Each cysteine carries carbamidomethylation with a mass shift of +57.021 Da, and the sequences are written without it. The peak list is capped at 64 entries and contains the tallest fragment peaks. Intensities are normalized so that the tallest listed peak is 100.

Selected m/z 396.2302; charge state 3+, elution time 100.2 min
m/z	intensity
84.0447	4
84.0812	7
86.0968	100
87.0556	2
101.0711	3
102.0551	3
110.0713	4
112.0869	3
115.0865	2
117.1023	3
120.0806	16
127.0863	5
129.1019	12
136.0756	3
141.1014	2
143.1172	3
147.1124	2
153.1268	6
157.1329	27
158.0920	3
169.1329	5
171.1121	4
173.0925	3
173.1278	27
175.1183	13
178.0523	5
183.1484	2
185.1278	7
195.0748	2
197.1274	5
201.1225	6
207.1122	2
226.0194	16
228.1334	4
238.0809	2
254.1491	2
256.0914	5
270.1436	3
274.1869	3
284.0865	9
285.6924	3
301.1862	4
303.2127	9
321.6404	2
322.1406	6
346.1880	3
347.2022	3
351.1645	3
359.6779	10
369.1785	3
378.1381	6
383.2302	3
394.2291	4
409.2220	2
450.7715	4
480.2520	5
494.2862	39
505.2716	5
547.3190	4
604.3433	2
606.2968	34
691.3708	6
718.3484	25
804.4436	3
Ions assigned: 84.08: Imm-K-NH3, 86.10: Imm-L/I, 112.09: Imm-R-NH3, 158.09: y1-NH3+, 171.11: a2+, 175.12: y1+, 270.14: b3+, 303.21: y2+, 346.19: y6++, 383.23: b4+, 505.27: y4+, 604.34: y5+, 691.37: y6+
Leading candidate: PTALLSVSDKR (prob. 85%)
Modifications: none | Calculated monoisotopic mass: 1185.6717 Da | Precursor error: -2.5 ppm | Share of listed intensity explained: 31% | Bonds covered: 7 of 10 | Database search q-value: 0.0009 | Residues whose order the peaks leave open: P1-A3, S8-D9

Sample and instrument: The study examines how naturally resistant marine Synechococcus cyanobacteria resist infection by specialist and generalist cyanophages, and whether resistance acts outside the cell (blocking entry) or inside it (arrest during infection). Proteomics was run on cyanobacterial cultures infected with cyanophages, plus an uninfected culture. Conditions of this sample: organism: Synechococcus; treatment: cyanophage infection. Proteins were cut into peptides with trypsin. The measurements used Q Exactive as the mass spectrometer and HCD for fragmentation.